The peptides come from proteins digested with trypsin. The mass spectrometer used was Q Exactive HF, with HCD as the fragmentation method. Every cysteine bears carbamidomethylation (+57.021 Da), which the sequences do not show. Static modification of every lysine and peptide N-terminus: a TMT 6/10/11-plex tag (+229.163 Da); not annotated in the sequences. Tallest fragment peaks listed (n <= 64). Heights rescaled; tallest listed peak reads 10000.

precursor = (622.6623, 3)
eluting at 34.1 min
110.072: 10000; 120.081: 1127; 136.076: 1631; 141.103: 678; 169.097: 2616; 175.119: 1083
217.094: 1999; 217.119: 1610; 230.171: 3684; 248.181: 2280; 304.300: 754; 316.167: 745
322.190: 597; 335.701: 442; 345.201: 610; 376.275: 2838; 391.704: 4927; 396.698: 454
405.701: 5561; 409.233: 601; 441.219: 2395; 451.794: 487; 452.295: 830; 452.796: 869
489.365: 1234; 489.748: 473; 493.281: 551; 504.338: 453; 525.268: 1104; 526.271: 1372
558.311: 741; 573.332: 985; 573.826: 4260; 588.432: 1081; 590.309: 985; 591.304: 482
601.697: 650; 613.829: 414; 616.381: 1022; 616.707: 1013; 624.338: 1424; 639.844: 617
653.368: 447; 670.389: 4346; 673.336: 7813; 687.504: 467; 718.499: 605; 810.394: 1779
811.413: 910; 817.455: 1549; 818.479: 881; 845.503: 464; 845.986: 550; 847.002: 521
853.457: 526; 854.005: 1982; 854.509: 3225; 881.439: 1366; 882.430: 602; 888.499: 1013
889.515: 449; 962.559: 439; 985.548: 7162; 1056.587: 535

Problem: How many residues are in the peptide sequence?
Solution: It has 15 residues.

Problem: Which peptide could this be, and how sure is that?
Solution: {"DVNDHAPAFPTSPLR": 0.99}

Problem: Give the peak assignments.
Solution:
- imm H, 110.072
- b4, 673.336
- y9, 985.548
- b5++, 405.701
- y6, 670.389
- tag ion, 230.171
- int. AP, 169.097
- b6++, 441.219
- b5, 810.394
- y7, 817.455
- b6, 881.439
- imm F, 120.081
- b8++, 525.268
- y1, 175.119
- y8, 888.499
- y5, 573.332
- int. PAF, 316.167
- b3, 558.311
- int. AP-CO, 141.103
- b1, 345.201
- y7++, 409.233
- y9++, 493.281
- y10, 1056.587
- b7++, 489.748
- b5-H2O++, 396.698
- y6-NH3, 653.368
- y6++, 335.701

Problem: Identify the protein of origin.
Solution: Protocadherin-16 (Dchs1, D4ACX8), residues 1945 to 1959.